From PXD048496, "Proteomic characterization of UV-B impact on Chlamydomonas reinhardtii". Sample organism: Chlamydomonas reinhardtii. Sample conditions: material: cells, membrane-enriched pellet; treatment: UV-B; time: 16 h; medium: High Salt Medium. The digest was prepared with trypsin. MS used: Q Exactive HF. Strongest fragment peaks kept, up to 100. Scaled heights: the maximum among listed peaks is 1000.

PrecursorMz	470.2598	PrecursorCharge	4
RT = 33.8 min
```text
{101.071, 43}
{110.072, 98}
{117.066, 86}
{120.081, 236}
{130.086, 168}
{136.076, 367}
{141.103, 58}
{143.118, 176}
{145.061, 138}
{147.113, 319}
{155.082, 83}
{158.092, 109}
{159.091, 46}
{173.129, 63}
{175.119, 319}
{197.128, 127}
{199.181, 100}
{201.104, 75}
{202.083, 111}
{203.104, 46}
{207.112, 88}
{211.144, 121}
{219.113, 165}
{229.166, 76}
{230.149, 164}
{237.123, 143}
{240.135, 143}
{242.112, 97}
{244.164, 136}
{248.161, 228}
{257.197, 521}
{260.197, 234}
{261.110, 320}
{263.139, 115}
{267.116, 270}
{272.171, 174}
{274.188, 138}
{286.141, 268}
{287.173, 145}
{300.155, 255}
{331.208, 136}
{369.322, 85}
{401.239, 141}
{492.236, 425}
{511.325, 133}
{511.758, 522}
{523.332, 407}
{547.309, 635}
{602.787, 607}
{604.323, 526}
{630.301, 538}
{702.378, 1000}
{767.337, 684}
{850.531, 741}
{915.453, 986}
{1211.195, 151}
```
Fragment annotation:
| m/z | ion |
|---|---|
| 147.11 | y(1)+ +K |
| 248.16 | y(2)+ +T |
| 547.31 | y(5)+ +ADL |
| 230.15 | b(2)+ +TK |
| 287.17 | b(3)+ +G |
| 511.76 | b(10)++ |
| 130.09 | y(1)-NH3+ |
| 702.38 | y(13)-H2O++ |
| 286.14 | internal VAD |
| 300.16 | internal ADL |
| 136.08 | Imm-Y |
Plausible peptides:
  TKGGLGGC[Carbamidomethyl]KYPLVADLTK (fairly high, 90%)
Molecular formula: C83H140N22O25S; Calculated monoisotopic mass: 1877.0081 Da; Matched intensity: 28%; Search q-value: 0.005; From protein: Peroxiredoxin (CHLRE_02g114600v5, A8I2V3); Neutral mass: 1877.010 Da